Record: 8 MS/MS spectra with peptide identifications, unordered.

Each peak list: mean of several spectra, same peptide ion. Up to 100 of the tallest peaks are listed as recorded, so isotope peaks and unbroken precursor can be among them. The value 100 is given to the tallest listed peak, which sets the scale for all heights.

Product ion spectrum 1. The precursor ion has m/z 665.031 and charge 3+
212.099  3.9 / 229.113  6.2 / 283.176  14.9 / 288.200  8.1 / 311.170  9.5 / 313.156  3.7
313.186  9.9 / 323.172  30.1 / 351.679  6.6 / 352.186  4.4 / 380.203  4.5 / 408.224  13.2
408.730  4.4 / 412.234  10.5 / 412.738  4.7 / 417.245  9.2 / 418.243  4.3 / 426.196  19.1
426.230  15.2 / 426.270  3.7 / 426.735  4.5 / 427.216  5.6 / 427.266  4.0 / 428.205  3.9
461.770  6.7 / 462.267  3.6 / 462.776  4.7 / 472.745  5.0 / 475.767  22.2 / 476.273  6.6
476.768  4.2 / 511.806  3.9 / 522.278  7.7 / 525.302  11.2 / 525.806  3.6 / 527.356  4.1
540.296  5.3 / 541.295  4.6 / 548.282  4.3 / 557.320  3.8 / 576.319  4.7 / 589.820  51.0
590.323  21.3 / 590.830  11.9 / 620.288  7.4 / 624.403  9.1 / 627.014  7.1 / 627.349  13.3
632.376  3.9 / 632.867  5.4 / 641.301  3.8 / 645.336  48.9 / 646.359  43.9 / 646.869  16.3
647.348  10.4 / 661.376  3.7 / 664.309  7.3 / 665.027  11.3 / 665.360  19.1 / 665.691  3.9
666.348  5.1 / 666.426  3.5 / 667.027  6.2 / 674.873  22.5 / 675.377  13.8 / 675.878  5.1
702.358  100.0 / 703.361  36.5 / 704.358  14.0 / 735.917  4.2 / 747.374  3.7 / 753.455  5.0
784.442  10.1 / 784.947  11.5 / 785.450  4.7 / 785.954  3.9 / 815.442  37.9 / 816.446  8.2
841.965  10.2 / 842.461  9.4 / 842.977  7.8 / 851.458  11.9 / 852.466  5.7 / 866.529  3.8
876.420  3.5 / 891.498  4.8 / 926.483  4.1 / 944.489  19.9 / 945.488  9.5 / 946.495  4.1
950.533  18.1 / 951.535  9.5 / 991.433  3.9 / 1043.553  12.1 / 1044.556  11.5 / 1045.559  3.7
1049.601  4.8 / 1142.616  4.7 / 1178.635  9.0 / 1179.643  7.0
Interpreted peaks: 288.200 -> y2, 417.245 -> y3, 548.282 -> y4, 645.336 -> y5, 323.172 -> y5²⁺, 702.358 -> y6, 351.679 -> y6²⁺, 815.442 -> y7, 408.224 -> y7²⁺, 944.489 -> y8, 472.745 -> y8²⁺, 1043.553 -> y9, 522.278 -> y9²⁺, 1142.616 -> y10, 735.917 -> y13²⁺, 784.442 -> y14²⁺, 841.965 -> y15²⁺, 891.498 -> y16²⁺, 627.014 -> y17³⁺, 212.099 -> b3, 311.170 -> b4, 426.196 -> b5, 851.458 -> b9, 426.230 -> b9²⁺, 950.533 -> b10, 475.767 -> b10²⁺, 1049.601 -> b11, 525.302 -> b11²⁺, 1178.635 -> b12, 589.820 -> b12²⁺, 646.359 -> b13²⁺, 674.873 -> b14²⁺, 926.483 -> y8-H2O, 283.176 -> a4, 665.027 -> p³⁺, 229.113 -> internal VE, 313.186 -> internal PSK, 426.270 -> internal PSKL, 624.403 -> internal PSKLVV, 352.186 -> y6²⁺ iso1, 408.730 -> y7²⁺ iso1, 418.243 -> y3 iso1, 426.735 -> b9²⁺ iso1, 476.273 -> b10²⁺ iso1, 476.768 -> b10²⁺ iso2, 525.806 -> b11²⁺ iso1, 590.323 -> b12²⁺ iso1, 590.830 -> b12²⁺ iso2, 627.349 -> y17³⁺ iso1, 646.869 -> b13²⁺ iso1, 665.360 -> p³⁺ iso1, 665.691 -> p³⁺ iso2, 675.377 -> b14²⁺ iso1, 675.878 -> b14²⁺ iso2, 703.361 -> y6 iso1, 704.358 -> y6 iso2, 784.947 -> y14²⁺ iso1, 785.450 -> y14²⁺ iso2, 785.954 -> y14²⁺ iso3, 816.446 -> y7 iso1, 842.461 -> y15²⁺ iso1, 842.977 -> y15²⁺ iso2, 852.466 -> b9 iso1, 945.488 -> y8 iso1, 946.495 -> y8 iso2, 951.535 -> b10 iso1, 1044.556 -> y9 iso1, 1045.559 -> y9 iso2, 1179.643 -> b12 iso1
Possible sequences:
1. GGPVDPSKLVVELGPMEIR (near certain)

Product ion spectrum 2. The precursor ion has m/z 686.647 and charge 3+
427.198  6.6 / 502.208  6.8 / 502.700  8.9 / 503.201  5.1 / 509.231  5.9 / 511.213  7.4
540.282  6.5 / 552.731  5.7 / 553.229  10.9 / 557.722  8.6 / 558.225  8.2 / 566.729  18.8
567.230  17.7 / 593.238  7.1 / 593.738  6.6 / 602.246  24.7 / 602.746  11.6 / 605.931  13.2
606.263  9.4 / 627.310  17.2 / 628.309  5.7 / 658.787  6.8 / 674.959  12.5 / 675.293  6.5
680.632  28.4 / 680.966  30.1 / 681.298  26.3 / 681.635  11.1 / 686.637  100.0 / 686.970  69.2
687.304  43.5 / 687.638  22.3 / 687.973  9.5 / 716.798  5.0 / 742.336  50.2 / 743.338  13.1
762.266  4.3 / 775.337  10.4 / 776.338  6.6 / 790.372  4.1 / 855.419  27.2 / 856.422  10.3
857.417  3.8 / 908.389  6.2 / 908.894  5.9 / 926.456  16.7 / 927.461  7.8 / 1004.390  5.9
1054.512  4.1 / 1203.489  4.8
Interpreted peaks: 427.198 -> y3, 540.282 -> y4, 627.310 -> y5, 742.336 -> y6, 855.419 -> y7, 926.456 -> y8, 1054.512 -> y9, 908.389 -> y15²⁺, 605.931 -> y15³⁺, 509.231 -> b4, 1004.390 -> b8, 502.700 -> b8²⁺, 566.729 -> b9²⁺, 1203.489 -> b10, 602.246 -> b10²⁺, 658.787 -> b11²⁺, 557.722 -> b9-H2O²⁺, 593.238 -> b10-H2O²⁺, 680.632 -> p-H2O³⁺, 686.637 -> p³⁺, 503.201 -> b8²⁺ iso1, 558.225 -> b9-H2O²⁺ iso1, 567.230 -> b9²⁺ iso1, 593.738 -> b10-H2O²⁺ iso1, 602.746 -> b10²⁺ iso1, 606.263 -> y15³⁺ iso1, 628.309 -> y5 iso1, 680.966 -> p-H2O³⁺ iso1, 681.298 -> p-H2O³⁺ iso2, 681.635 -> p-H2O³⁺ iso3, 686.970 -> p³⁺ iso1, 687.304 -> p³⁺ iso2, 687.638 -> p³⁺ iso3, 743.338 -> y6 iso1, 856.422 -> y7 iso1, 857.417 -> y7 iso2, 908.894 -> y15²⁺ iso1, 927.461 -> y8 iso1
Possible sequences:
1. EIHEHENDQALDSLHDR (near certain)

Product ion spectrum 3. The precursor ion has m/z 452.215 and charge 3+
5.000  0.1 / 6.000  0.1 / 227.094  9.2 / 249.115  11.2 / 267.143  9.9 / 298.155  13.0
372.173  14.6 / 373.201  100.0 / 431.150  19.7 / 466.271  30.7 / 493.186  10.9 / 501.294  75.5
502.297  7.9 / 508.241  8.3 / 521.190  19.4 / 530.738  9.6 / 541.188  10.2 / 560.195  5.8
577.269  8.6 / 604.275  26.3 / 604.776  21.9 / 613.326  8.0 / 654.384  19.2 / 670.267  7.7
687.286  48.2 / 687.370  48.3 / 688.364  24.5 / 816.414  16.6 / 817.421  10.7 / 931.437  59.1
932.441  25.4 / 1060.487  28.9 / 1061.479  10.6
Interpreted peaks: 373.201 -> y3, 501.294 -> y4, 687.370 -> y5, 816.414 -> y6, 931.437 -> y7, 1060.487 -> y8, 530.738 -> y8²⁺, 604.275 -> y9²⁺, 521.190 -> b4-H2O, 267.143 -> a2, 227.094 -> internal PE, 431.150 -> internal DEW, 560.195 -> internal EDEW, 502.297 -> y4 iso1, 604.776 -> y9²⁺ iso1, 688.364 -> y5 iso1, 817.421 -> y6 iso1, 932.441 -> y7 iso1, 1061.479 -> y8 iso1
Possible sequences:
1. FFEDEWKPEK (near certain)

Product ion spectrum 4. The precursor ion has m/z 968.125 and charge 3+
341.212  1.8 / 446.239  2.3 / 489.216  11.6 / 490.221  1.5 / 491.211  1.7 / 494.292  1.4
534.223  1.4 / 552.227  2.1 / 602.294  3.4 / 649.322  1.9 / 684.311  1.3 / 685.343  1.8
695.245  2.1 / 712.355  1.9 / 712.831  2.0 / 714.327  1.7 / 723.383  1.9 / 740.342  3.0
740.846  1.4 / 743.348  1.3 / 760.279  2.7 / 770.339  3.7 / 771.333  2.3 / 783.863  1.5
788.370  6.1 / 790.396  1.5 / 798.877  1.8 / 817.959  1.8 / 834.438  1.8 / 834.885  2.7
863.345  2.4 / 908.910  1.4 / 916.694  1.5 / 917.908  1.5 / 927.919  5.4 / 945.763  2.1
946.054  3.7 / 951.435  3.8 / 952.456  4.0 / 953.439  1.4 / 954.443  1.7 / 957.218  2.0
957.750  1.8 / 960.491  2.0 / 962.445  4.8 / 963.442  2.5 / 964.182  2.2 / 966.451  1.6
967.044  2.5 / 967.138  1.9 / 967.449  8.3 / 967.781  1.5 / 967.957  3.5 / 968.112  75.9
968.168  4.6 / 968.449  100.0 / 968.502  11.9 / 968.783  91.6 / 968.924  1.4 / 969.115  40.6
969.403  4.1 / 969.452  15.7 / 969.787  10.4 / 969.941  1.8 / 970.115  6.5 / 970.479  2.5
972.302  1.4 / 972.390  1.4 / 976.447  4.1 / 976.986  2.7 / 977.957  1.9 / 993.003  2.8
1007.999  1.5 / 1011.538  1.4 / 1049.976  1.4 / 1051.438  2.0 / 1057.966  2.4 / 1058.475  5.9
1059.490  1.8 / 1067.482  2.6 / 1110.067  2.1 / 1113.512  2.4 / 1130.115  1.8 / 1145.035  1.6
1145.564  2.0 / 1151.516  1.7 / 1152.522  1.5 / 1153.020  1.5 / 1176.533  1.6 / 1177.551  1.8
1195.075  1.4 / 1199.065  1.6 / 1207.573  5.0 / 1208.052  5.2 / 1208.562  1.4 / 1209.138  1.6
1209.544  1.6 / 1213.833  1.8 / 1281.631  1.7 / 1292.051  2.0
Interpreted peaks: 489.216 -> y4, 602.294 -> y5, 788.370 -> y6, 951.435 -> y7, 1151.516 -> y9, 712.831 -> y12²⁺, 552.227 -> b5, 770.339 -> b7, 966.451 -> b9, 976.447 -> b18²⁺, 1057.966 -> b19²⁺, 1207.573 -> b21²⁺, 834.885 -> y14-H2O²⁺, 1058.475 -> y18-NH3²⁺, 534.223 -> b5-H2O, 917.908 -> b17-H2O²⁺, 962.445 -> p-NH3³⁺, 968.112 -> p³⁺, 490.221 -> y4 iso1, 771.333 -> b7 iso1, 968.449 -> p³⁺ iso1, 968.783 -> p³⁺ iso2, 969.115 -> p³⁺ iso3, 1152.522 -> y9 iso1
Possible sequences:
1. EGVEHFAPVHLFDEGSTVYWIPC(+57.02)GR (very likely)

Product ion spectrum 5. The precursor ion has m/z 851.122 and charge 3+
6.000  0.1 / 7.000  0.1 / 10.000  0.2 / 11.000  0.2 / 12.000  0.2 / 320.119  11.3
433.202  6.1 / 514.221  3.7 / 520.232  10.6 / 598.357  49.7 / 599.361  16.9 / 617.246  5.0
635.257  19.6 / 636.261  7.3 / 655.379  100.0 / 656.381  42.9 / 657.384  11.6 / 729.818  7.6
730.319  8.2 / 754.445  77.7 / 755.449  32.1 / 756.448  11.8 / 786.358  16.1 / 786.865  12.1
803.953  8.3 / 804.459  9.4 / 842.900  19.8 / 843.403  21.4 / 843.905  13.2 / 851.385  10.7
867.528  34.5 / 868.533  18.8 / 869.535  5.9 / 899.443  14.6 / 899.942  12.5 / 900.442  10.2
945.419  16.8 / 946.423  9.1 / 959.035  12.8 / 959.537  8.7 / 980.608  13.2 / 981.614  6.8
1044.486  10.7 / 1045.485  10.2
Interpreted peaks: 598.357 -> y6, 655.379 -> y7, 754.445 -> y8, 867.528 -> y9, 980.608 -> y10, 803.953 -> y16²⁺, 959.035 -> y19²⁺, 320.119 -> b3, 433.202 -> b4, 520.232 -> b5, 635.257 -> b6, 945.419 -> b9, 1044.486 -> b10, 617.246 -> b6-H2O, 599.361 -> y6 iso1, 636.261 -> b6 iso1, 656.381 -> y7 iso1, 657.384 -> y7 iso2, 755.449 -> y8 iso1, 756.448 -> y8 iso2, 804.459 -> y16²⁺ iso1, 868.533 -> y9 iso1, 869.535 -> y9 iso2, 946.423 -> b9 iso1, 959.537 -> y19²⁺ iso1, 981.614 -> y10 iso1, 1045.485 -> b10 iso1
Possible sequences:
1. GFDISDPNVVGQNDLLIVGPGVLGR (very likely)

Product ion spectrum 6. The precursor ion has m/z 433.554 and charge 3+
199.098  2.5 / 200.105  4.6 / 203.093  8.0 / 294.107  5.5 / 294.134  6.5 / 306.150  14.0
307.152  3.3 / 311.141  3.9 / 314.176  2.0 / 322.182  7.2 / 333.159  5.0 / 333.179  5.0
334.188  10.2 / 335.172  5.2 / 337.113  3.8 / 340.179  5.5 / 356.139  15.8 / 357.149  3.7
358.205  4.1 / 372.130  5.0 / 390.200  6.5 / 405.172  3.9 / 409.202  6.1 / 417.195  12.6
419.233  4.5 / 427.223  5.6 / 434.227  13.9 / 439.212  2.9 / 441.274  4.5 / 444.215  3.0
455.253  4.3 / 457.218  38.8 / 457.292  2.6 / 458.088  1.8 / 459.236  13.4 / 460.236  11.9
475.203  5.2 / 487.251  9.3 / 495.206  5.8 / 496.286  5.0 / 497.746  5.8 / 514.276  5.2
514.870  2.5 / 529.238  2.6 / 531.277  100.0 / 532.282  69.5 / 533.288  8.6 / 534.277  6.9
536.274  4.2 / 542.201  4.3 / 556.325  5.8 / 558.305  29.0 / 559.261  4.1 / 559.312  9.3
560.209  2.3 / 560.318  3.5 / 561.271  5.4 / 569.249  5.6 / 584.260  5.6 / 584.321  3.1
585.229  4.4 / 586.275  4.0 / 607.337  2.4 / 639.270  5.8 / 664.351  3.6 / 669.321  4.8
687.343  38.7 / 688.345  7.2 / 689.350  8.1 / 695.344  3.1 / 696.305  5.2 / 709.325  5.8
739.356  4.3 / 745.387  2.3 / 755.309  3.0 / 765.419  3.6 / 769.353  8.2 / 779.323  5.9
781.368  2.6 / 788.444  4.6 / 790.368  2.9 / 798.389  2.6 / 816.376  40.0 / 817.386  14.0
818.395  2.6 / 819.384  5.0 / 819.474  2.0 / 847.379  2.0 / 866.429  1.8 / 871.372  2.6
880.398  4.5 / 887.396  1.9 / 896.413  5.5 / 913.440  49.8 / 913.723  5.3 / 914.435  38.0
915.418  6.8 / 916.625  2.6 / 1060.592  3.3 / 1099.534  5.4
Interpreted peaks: 459.236 -> y3, 558.305 -> y4, 687.343 -> y5, 816.376 -> y6, 913.440 -> y7, 457.218 -> y7²⁺, 1099.534 -> y9, 200.105 -> b3, 669.321 -> y5-H2O, 335.172 -> y5-H2O²⁺, 798.389 -> y6-H2O, 896.413 -> y7-NH3, 497.746 -> y8-H2O²⁺, 356.139 -> internal PEE, 357.149 -> internal PEE iso1, 559.312 -> y4 iso1, 560.318 -> y4 iso2, 688.345 -> y5 iso1, 817.386 -> y6 iso1, 818.395 -> y6 iso2, 914.435 -> y7 iso1
Possible sequences:
1. GAASVPEEVFHR (near certain)

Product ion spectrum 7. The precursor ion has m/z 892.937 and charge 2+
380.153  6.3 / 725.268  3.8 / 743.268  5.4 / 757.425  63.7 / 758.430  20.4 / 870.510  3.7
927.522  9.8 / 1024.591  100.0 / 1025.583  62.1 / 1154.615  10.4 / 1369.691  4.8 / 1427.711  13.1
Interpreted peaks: 757.425 -> y7, 870.510 -> y8, 927.522 -> y9, 1024.591 -> y10, 1369.691 -> y13, 743.268 -> b8-H2O, 758.430 -> y7 iso1, 1025.583 -> y10 iso1
Possible sequences:
1. EGATGSEEPGLPEAALTR (very likely)

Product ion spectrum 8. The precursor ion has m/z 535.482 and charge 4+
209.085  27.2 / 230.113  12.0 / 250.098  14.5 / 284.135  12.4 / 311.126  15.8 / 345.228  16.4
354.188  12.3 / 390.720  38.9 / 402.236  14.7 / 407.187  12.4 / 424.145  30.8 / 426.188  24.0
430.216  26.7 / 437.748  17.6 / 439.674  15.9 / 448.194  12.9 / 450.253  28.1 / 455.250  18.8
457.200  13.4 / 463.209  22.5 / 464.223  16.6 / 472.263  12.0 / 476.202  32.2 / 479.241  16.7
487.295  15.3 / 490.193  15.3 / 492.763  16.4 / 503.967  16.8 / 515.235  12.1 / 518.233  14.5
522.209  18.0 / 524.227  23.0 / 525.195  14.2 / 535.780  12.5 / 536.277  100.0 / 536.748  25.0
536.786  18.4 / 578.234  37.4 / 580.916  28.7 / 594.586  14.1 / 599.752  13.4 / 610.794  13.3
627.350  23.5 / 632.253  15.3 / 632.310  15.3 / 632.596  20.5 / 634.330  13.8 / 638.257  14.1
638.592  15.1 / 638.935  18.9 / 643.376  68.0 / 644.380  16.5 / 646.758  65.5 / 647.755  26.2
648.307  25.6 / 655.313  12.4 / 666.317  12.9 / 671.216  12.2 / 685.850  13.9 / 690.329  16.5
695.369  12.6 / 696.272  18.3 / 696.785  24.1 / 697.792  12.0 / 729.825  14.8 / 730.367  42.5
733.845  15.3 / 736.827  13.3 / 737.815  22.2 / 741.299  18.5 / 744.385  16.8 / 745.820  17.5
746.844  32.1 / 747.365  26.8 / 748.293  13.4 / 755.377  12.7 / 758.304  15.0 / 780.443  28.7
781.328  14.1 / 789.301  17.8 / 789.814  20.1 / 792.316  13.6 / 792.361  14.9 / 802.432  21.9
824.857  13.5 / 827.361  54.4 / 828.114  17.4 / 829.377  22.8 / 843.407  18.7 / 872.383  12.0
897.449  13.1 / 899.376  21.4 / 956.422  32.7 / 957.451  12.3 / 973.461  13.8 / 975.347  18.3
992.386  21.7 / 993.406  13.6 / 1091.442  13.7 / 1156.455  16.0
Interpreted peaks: 463.209 -> y5, 578.234 -> y6, 741.299 -> y7, 439.674 -> y8²⁺, 992.386 -> y9, 646.758 -> y11²⁺, 696.272 -> y12²⁺, 745.820 -> y13²⁺, 827.361 -> y14²⁺, 580.916 -> y15³⁺, 899.376 -> y16²⁺, 638.257 -> y17³⁺, 748.293 -> b7, 781.328 -> b13²⁺, 975.347 -> y9-NH3, 736.827 -> y13-H2O²⁺, 209.085 -> b2-H2O, 829.377 -> b8-H2O, 407.187 -> internal GSYV, 638.592 -> y17³⁺ iso1, 638.935 -> y17³⁺ iso2, 696.785 -> y12²⁺ iso1, 993.406 -> y9 iso1
Possible sequences:
1. EPN(+0.98)GSYVVHYNHYDGSN(+0.98)GK (near certain)

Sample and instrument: Taxon: Zea mays. Fragmentation was carried out by CID.